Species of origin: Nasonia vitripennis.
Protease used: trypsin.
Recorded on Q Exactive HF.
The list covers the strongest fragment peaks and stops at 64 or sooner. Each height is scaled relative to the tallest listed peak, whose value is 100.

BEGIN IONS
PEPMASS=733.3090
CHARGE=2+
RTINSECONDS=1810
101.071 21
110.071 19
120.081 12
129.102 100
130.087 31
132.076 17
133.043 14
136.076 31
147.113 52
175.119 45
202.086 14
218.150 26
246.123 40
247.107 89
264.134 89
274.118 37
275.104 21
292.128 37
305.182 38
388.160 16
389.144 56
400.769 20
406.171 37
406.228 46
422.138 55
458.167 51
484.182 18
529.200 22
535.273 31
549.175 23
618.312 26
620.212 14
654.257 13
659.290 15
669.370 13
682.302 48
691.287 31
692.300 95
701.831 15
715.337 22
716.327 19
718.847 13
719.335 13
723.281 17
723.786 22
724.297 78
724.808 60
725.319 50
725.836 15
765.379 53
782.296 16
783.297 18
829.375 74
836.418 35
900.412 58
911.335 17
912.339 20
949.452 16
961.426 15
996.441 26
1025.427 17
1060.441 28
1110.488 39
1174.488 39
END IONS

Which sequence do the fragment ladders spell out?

The neutral mass is 1464.603 Da for the 2+ precursor at m/z 733.3090.

y series, reading in from the C-terminus, initial value water plus a proton (19.018):
y1 147.113: +128.095 = K
y2 218.150: +71.037 = A
y3 305.182: +87.032 = S
y4 406.228: +101.046 = T
y5 535.273: +129.045 = E
y6 682.302: +147.029 = M(+15.99)
y7 829.375: +147.073 = F
y8 900.412: +71.037 = A
y9 1060.441: +160.029 = C(+57.02)
y10 1174.488: +114.047 = N
Delta (MH+ - last y): 291.12 = a gap that may be Q + Y (this step gives no order)

From a start of one proton (1.007), the b ions read from the N-terminal end:
b2 292.128: +291.121 = a gap that may be Q + Y (this step gives no order)
b3 406.171: +114.043 = N

Partial sequence: <291.121>NC(+57.02)AFM(+15.99)ETSAK.

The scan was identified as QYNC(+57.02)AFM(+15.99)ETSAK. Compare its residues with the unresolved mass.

QY accounts for the 291.121 gap (calc. 291.122).
Its calculated mass is 1464.601 Da, and the precursor gives 1464.603.

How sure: almost certain
Fragment ions: {"y1": 147.11, "y2": 218.15, "y3": 305.18, "y4": 406.23, "y5": 535.27, "y6": 682.30, "y7": 829.38, "y8": 900.41, "y9": 1060.44, "y10": 1174.49, "b2": 292.13, "b3": 406.17, "y1-H2O": 129.10, "y1-NH3": 130.09, "y6-CH4SO": 618.31, "y7-CH4SO": 765.38, "y8-CH4SO": 836.42, "y9-CH4SO": 996.44, "y10-CH4SO": 1110.49, "b2-H2O": 274.12, "b2-NH3": 275.10, "b3-H2O": 388.16, "b3-NH3": 389.14, "b4-NH3": 549.18, "b5-NH3": 620.21, "a1": 101.07, "a2": 264.13, "p-H2O^2+": 724.30, "immonium F": 120.08, "immonium C(cam)": 133.04, "immonium Y": 136.08}